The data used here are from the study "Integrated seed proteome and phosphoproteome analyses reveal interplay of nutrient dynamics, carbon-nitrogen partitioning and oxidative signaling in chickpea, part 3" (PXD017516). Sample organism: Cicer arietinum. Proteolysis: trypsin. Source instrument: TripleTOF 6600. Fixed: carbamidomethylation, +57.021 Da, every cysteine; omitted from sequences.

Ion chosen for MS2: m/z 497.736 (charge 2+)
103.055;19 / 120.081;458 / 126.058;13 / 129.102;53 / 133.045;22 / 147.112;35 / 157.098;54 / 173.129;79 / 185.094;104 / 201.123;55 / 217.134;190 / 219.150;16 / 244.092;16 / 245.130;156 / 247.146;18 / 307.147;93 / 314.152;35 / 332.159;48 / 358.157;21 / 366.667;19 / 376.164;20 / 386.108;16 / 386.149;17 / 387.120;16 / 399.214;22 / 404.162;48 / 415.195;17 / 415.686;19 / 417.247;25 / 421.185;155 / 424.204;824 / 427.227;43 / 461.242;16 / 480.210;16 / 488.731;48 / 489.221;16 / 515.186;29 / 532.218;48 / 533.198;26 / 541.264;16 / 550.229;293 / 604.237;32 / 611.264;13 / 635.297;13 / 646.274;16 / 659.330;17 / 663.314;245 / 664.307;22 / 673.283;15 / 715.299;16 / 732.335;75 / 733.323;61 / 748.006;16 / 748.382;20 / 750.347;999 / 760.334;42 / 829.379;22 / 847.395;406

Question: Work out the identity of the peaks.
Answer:
  147.112 y1
  307.147 y2
  421.185 y3
  550.229 y4
  663.314 y5
  750.347 y6
  847.395 y7
  424.204 y7²⁺
  245.130 b2
  332.159 b3
  129.102 y1-H2O
  404.162 y3-NH3
  532.218 y4-H2O
  533.198 y4-NH3
  646.274 y5-NH3
  732.335 y6-H2O
  733.323 y6-NH3
  366.667 y6-H2O²⁺
  829.379 y7-H2O
  415.195 y7-H2O²⁺
  415.686 y7-NH3²⁺
  314.152 b3-H2O
  427.227 b4-H2O
  217.134 a2
  488.731 p-H2O²⁺
  489.221 p-NH3²⁺
  157.098 internal-PS-CO
  173.129 internal-SI-CO
  185.094 internal-PS
  201.123 internal-SI
  244.092 internal-EN
  541.264 internal-PSIEN
  120.081 imm(F)
  133.045 imm(C(cam))

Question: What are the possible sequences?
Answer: FPSIENCK - 99%

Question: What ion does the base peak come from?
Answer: The annotation at m/z 750.347 is y6, which stands for the last 6 residues (SIENCK), charge 1+.

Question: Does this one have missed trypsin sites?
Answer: Zero.

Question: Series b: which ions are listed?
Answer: b2 and b3.

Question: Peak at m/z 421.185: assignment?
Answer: Assignment for m/z 421.185: y3, i.e. the last 3 residues (NCK), charge 1+.